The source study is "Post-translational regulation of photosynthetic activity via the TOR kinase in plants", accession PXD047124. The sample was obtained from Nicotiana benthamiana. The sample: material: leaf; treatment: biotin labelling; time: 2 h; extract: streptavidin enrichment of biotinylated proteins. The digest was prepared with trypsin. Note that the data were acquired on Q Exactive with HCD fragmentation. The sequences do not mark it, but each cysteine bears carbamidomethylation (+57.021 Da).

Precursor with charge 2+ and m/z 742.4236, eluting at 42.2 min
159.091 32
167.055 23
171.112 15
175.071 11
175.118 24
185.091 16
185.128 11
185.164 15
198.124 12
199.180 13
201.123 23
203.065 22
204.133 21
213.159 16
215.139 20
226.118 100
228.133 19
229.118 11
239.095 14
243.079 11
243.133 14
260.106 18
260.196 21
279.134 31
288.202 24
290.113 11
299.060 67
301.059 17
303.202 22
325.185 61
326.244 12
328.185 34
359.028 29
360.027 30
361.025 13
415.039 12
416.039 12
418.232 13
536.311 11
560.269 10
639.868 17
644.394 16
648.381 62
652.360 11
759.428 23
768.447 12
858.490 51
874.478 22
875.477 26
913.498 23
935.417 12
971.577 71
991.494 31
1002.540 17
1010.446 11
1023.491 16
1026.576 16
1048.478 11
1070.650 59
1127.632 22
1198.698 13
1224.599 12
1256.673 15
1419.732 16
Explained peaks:
m/z 204.133: y2
m/z 303.202: y3
m/z 325.185: int. PQV
m/z 328.185: int. IVD
m/z 418.232: y4
m/z 639.868: y12-NH3++
m/z 644.394: y6
m/z 648.381: y12++
m/z 652.360: int. PQVIVD
m/z 759.428: y7
m/z 858.490: y8
m/z 971.577: y9
m/z 1070.650: y10
m/z 1198.698: y11
Peptide: TSPQVIVDLLDVGK
Estimated probability: 99%
Modified residues: none
Chemical formula: C66H114N16O22
Theoretical neutral mass: 1482.8294 Da
Precursor mass error: +2.2 ppm
Explained intensity: 32%
Cleavages seen: 10 of 13
Order taken from the database: T1-S2, G13-K14